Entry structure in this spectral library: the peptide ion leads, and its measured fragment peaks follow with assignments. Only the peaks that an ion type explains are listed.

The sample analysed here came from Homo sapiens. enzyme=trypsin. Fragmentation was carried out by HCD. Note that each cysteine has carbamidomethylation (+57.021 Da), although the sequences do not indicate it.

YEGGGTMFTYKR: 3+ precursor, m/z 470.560
136.077  100 <Y immonium>
714.398  48 <y(5)>
265.120  45 <a(2)>
567.329  35 <y(4)>
559.281  31 <y(10)^2>
845.440  26 <y(6)>
175.120  22 <y(1)>
120.082  15 <F immonium>
614.798  13 <y(11)-H2O^2>
466.281  11 <y(3)>
293.115  10 <b(2)>
550.272  8 <y(10)-H2O^2>
530.769  8 <y(9)^2>
273.121  6 <internal GGGT>
502.258  6 <y(8)^2>
303.216  6 <y(2)>
423.224  6 <y(6)^2>
624.307  6 <y(11)^2 13C>
623.806  5 <y(11)^2>
357.703  5 <y(5)^2>
Probability correct: 99%

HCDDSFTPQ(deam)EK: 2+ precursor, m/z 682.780
110.072  100 <H immonium>
502.254  65 <y(4)>
129.103  47 <y(1)-H2O>
298.099  35 <b(2)>
276.157  34 <y(2)>
258.146  32 <y(2)-H2O>
863.304  24 <b(7)>
147.114  23 <y(1)>
1067.453  21 <y(9)>
356.148  20 <internal PQ(deam)E>
845.288  19 <b(7)-H2O>
227.104  18 <internal PQ(deam)>
1227.488  17 <y(10)>
130.087  17 <y(1)-NH3>
528.154  13 <b(4)>
603.303  10 <y(5)>
762.250  10 <b(6)>
1089.398  9 <b(9)>
199.109  9 <internal TP>
387.189  9 <y(3)-H2O>
673.775  8 <precursor-H2O^2>
837.410  7 <y(7)>
484.245  7 <y(4)-H2O>
120.082  6 <F immonium>
133.044  6 <C(cam) immonium>
Probability correct: 99%

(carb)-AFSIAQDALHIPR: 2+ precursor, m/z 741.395
1020.560  100 <y(9)>
331.140  82 <b(3)-H2O>
272.172  62 <y(2)>
949.521  48 <y(8)>
706.436  47 <y(6)>
262.119  40 <b(2)>
349.150  33 <b(3)>
821.463  32 <y(7)>
120.081  27 <F immonium>
444.224  27 <b(4)-H2O>
385.256  24 <y(3)>
1220.675  21 <y(11)>
522.314  21 <y(4)>
1133.645  19 <y(10)>
635.398  12 <y(5)>
175.119  11 <y(1)>
462.234  10 <b(4)>
932.496  9 <y(8)-NH3>
510.782  8 <y(9)^2>
321.156  7 <a(3)>
235.108  6 <internal FS>
Probability correct: 99%